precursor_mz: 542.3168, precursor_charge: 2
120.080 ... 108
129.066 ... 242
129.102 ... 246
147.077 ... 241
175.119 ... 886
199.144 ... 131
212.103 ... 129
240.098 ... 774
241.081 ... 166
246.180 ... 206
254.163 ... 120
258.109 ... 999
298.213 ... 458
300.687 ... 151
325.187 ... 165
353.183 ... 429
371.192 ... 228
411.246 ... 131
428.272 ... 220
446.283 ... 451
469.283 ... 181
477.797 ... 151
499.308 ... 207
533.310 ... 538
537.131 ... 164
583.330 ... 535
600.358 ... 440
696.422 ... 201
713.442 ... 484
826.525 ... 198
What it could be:
- EQLITAPRR, probability 0.99
Modified residues: none | Molecular formula: C46H82N16O14 | Precursor error: -0.5 ppm | Protein match: Dipeptidyl-peptidase 5 (AFUA_2G09030, P0C959) | Location: 22-30 | Precursor neutral mass: 1082.619 Da | Termini: one end was not made by the enzyme | Stretches of unproven order: P7-R8
Ions assigned: y1 175.119 | y3 428.272 | y4 499.308 | y5 600.358 | y6 713.442 | y7 826.525 | y8²⁺ 477.797 | b2 258.109 | b3 371.192 | y3-NH3 411.246 | y5-NH3 583.330 | y8-NH3²⁺ 469.283 | b2-H2O 240.098 | b2-NH3 241.081 | b3-H2O 353.183 | prec-H2O²⁺ 533.310 | PR internal 254.163

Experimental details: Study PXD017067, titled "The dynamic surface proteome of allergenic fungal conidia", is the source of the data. Sample details: material: resting conidia. Enzyme used for proteolysis: trypsin. The mass spectrometer was Q Exactive.